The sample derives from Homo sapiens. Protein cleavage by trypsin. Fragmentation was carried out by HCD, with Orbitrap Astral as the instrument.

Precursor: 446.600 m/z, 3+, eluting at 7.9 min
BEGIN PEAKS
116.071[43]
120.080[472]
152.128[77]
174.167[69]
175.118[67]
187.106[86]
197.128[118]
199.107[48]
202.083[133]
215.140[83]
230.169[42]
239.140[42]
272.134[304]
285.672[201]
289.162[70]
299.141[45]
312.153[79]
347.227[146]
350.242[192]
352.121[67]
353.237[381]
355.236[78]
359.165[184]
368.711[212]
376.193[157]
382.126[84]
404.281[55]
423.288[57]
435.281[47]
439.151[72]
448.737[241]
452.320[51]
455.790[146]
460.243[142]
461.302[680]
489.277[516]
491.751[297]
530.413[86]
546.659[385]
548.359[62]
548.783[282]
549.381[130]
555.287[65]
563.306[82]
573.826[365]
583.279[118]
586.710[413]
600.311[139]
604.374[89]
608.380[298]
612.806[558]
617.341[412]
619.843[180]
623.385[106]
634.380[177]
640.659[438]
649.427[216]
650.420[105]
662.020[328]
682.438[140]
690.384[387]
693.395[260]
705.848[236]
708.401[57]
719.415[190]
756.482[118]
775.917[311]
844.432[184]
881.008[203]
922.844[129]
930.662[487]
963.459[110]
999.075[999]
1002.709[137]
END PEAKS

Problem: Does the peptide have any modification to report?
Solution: Yes, it is modified: a TMTpro tag on the N-terminus.

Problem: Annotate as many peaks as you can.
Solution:
| m/z | ion |
|---|---|
| 175.118 | y1 +R |
| 289.162 | y2 +N |
| 376.193 | y3 +S |
| 489.277 | y4 +I |
| 617.341 | y5 +Q |
| 404.281 | b1 +(+304.21)-V |
| 461.302 | b2 +G |
| 608.380 | b3 +F |
| 272.134 | y2-NH3 |
| 359.165 | y3-NH3 |
| 600.311 | y5-NH3 |
| 355.236 | internal-LQI |
| 120.080 | Imm-F |

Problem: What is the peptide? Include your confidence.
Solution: (+304.21)-VGFLQISNR
Probability: 99%

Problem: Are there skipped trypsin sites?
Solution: No site was missed.

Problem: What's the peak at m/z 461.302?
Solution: m/z 461.302: b2, the first 2 residues (VG), charge 1+.

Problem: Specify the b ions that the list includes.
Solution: b1, b2 and b3.

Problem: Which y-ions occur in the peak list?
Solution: y1, y2, y3, y4 and y5.